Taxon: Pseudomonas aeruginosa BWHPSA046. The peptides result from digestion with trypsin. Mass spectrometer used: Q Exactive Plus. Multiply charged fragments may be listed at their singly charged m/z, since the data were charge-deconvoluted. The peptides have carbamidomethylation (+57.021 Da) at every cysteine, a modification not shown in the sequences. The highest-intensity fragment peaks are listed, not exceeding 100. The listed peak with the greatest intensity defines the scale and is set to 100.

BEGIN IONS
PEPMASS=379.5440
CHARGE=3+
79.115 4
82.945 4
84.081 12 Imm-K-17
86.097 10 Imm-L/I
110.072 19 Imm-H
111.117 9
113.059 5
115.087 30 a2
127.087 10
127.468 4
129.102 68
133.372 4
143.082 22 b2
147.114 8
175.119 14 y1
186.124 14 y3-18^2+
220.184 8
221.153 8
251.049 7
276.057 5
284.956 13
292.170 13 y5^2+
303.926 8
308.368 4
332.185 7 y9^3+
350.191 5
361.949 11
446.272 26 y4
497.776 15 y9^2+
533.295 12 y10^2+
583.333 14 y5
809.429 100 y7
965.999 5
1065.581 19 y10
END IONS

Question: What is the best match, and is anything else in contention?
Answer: AAGKPEHGTIR, probability 99%